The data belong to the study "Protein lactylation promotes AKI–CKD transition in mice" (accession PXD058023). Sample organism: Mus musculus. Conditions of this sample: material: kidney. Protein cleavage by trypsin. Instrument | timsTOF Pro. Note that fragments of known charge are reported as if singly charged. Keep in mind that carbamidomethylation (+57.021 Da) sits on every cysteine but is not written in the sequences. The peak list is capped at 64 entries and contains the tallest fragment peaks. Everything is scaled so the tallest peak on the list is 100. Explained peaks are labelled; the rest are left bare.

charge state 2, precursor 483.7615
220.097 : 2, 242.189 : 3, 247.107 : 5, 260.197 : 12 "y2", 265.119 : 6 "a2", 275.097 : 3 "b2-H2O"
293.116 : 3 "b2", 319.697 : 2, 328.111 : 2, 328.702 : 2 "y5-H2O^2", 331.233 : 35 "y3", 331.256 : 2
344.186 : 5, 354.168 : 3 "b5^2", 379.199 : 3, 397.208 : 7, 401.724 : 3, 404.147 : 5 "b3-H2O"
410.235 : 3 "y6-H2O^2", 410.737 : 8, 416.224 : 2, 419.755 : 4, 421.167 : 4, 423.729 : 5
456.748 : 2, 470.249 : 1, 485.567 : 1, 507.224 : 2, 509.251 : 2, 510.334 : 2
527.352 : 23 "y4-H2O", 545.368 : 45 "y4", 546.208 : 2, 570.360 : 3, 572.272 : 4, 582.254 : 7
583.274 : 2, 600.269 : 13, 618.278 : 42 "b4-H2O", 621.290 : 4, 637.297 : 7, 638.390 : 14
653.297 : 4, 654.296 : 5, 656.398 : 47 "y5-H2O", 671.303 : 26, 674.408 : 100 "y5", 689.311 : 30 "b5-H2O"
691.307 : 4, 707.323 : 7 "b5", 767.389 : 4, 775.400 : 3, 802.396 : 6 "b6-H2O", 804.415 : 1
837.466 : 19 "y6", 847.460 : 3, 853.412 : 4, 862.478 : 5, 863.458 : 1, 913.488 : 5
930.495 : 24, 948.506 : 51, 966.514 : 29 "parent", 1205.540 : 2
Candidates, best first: {"EYEK[hydroxyisobutyryl]ALK": "90%"}
Mods: hydroxyisobutyrylation on K4 | Explained intensity: 61% | Backbone bonds with an ion: 5 of 6 | Protein match: Mitochondrial fission 1 protein (Fis1, Q9CQ92) | Species: Mus musculus | Precursor neutral mass: 965.508 Da | Order not fixed by the main ion series: L6-K7